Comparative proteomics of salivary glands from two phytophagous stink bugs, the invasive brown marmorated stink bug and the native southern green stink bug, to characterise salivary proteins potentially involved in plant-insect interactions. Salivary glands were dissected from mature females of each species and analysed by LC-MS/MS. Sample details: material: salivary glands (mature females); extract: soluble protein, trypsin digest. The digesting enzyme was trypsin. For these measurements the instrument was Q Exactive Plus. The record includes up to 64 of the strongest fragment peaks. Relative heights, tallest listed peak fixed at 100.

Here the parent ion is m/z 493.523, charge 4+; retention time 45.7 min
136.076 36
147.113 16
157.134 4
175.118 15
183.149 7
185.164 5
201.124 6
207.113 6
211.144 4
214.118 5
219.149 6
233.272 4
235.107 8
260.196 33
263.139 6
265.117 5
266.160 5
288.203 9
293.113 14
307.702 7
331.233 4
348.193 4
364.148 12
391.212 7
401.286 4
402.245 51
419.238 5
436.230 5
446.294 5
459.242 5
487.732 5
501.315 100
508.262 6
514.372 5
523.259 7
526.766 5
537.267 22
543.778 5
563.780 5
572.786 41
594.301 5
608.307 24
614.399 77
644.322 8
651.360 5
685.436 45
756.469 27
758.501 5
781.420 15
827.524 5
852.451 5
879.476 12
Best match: HKSETVVYEAAAALVNLR, probability 99%
Elemental formula: C87H143N25O27
Theoretical neutral mass: 1970.0585 Da
Share of listed intensity explained: 72%
Bond coverage: 11 of 17
Residues whose order the peaks leave open: H1-K2, S3-V7, Y8-E9
Peak identities:
136.076 36 immonium Y
147.113 16 none
157.134 4 none
175.118 15 y1
183.149 7 none
185.164 5 none
201.124 6 internal-TV
207.113 6 none
211.144 4 none
214.118 5 internal-VN
219.149 6 none
233.272 4 none
235.107 8 none
260.196 33 none
263.139 6 internal-VY
265.117 5 internal-YE-CO
266.160 5 b2
288.203 9 y2
293.113 14 internal-YE
307.702 7 y5^2
331.233 4 none
348.193 4 none
364.148 12 internal-YEA
391.212 7 b7^2
401.286 4 none
402.245 51 y3
419.238 5 none
436.230 5 none
446.294 5 none
459.242 5 none
487.732 5 none
501.315 100 y4
508.262 6 none
514.372 5 none
523.259 7 none
526.766 5 none
537.267 22 b9^2
543.778 5 none
563.780 5 b10-H2O^2
572.786 41 b10^2
594.301 5 none
608.307 24 b11^2
614.399 77 y5
644.322 8 none
651.360 5 none
685.436 45 y6
756.469 27 y7
758.501 5 none
781.420 15 b7
827.524 5 none
852.451 5 none
879.476 12 none